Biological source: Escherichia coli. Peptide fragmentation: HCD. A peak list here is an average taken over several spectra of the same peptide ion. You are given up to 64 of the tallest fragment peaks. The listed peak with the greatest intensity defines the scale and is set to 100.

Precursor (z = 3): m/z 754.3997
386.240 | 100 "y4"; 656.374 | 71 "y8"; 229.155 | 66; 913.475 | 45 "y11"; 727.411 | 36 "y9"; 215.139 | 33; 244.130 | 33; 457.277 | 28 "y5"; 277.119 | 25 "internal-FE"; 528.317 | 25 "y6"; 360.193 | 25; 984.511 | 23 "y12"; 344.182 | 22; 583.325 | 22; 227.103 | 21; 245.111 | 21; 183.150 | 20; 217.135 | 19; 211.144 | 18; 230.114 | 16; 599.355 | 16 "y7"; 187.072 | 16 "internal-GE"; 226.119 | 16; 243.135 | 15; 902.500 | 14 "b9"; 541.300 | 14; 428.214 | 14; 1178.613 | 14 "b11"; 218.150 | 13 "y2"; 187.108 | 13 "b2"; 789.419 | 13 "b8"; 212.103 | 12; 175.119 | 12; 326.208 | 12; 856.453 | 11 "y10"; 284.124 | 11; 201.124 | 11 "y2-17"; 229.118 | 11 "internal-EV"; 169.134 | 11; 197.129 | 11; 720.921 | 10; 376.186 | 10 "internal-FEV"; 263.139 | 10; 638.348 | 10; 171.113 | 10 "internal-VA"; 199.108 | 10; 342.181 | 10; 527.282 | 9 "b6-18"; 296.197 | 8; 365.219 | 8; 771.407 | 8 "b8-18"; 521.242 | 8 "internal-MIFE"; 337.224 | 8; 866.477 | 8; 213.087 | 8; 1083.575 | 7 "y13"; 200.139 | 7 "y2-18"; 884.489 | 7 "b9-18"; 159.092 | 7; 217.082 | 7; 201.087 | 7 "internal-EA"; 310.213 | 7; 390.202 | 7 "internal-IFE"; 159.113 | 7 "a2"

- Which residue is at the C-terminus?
  Residue: lysine (K).

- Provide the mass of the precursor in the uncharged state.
  2260.177 Da, the result of (m/z minus 1.00728) times 3.

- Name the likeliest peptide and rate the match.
  VSTGSLIMIFEVAGEAGAAAPAAK
Chance of being right: 98%

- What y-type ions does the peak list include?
  y2, y4, y5, y6, y7, y8, y9, y10, y11, y12 and y13.

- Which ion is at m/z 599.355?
  m/z 599.355 is labelled y7, which refers to the last 7 residues (AAAPAAK), charge 1+.

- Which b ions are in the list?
  b2, b8, b9 and b11.